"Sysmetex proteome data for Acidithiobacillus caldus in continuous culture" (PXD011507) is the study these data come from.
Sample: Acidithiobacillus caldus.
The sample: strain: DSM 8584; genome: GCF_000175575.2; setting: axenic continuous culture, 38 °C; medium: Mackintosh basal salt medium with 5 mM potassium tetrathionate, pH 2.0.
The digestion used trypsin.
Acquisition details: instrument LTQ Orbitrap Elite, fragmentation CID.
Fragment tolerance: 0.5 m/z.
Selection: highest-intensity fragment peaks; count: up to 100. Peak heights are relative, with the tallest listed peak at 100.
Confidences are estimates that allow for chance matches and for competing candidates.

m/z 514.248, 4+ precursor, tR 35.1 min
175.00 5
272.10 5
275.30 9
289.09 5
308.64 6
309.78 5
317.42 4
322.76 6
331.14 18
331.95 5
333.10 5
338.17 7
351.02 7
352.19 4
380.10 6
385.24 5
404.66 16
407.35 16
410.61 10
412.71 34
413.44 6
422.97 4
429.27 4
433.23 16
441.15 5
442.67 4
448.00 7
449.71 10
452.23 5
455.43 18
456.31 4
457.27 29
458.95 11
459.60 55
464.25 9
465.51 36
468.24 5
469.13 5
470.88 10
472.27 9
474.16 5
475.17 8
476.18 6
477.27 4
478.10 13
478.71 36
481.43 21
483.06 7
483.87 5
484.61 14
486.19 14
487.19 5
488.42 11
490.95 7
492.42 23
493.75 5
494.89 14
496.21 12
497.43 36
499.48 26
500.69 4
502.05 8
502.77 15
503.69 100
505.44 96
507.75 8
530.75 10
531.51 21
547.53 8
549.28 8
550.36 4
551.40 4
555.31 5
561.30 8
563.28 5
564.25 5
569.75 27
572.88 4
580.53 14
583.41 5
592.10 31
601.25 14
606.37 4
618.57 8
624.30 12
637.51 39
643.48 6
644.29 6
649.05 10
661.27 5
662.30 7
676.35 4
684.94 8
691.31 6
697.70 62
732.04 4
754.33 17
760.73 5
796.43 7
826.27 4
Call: [Carbamyl]-THGHANPIEHPEVQMASR
Certainty: 0.60
Close rivals: nothing close
Explained peaks:
331.14: b6++
333.10: y3
455.43: b12+++
464.25: y4
465.51: y12+++
503.69: y13+++
569.75: b10++
592.10: y5 or y10++
637.51: y17+++
649.05: y11++
661.27: b6
691.31: y6
697.70: y12++
754.33: y13++